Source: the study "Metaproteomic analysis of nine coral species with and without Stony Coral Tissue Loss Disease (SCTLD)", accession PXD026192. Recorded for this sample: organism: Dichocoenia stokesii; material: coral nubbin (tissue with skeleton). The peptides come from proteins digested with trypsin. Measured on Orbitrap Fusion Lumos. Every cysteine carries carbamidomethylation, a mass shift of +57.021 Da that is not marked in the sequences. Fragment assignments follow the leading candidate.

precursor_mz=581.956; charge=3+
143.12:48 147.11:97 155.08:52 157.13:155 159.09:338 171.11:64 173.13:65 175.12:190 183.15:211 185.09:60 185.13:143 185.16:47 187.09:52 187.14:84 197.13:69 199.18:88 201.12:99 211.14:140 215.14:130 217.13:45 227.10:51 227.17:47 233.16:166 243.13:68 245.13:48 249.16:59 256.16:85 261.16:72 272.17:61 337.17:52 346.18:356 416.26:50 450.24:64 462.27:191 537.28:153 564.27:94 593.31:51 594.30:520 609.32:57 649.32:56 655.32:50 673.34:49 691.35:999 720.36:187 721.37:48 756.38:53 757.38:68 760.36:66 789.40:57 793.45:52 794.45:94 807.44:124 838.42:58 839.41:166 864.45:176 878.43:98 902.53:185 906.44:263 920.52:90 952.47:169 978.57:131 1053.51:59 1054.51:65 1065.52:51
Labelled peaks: 175.12: y1 +R | 450.24: y4 +GAF | 537.28: y5 +S | 594.30: y6 +G | 691.35: y7 +P | 346.18: y7++ | 838.42: y8 +F | 649.32: b5 | 720.36: b6 +A | 906.44: b7 +W | 1053.51: b8 +F | 673.34: y7-H2O | 337.17: y7-H2O++ | 155.08: int. PG | 215.14: int. LE-CO | 217.13: int. FP-CO | 243.13: int. LE | 245.13: int. FP | 159.09: imm W | 1054.51: b8 isotope
Likeliest peptide: KYDLEAWFPGSGAFR
Conf.: confident
Chemical formula: C83H114N20O22; Cleavages seen: 8 of 14; Neutral mass: 1742.846 Da; Termini: one end was not made by the enzyme